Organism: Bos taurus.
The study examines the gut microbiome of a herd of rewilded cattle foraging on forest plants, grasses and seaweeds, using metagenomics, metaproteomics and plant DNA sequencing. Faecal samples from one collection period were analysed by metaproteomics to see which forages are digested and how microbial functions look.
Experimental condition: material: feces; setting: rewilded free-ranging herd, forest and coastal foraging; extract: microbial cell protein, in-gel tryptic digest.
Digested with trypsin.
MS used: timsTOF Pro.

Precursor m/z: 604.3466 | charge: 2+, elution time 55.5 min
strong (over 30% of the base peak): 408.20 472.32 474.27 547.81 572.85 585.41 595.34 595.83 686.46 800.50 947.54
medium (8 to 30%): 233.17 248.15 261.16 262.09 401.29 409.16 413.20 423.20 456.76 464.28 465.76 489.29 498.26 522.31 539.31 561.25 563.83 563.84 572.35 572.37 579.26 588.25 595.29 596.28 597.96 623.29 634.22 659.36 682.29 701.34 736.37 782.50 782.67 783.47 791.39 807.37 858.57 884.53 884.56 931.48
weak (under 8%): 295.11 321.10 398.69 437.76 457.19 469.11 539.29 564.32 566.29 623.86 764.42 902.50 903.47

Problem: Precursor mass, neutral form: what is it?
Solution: Take the m/z, subtract 1.00728, multiply what remains by 2, and you get 1206.679 Da.

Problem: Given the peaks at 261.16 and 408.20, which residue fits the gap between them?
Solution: Delta = 147.04; match: methionine (M) with oxidation (residue mass 147.04).

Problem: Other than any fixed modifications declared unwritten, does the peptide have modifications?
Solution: Yes, the peptide bears oxidation on M3.

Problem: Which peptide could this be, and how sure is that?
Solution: LFM(ox)NTIAILR
Confidence: very strong, 99%

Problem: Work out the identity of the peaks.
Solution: b2 = 261.16, int FM(ox) = 295.11, y3 = 401.29, b3 = 408.20, int FM(ox)N = 409.16, y8-NH3^2 = 465.76, y4 = 472.32, y8^2 = 474.27, y9-NH3^2 = 539.29, y9^2 = 547.81, prec-CH4SO^2 = 572.35, y5 = 585.41, a5 = 595.29, prec-H2O^2 = 595.34, prec-NH3^2 = 595.83, b5 = 623.29, y6 = 686.46, b6 = 736.37, y7-H2O = 782.50, y7-NH3 = 783.47, y7 = 800.50, b8-NH3 = 903.47, y8 = 947.54

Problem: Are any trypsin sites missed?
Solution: No missed sites.

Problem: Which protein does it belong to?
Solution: Ubiquitin D (LOC786987, A0AAA9S5I2), residues 498 to 507.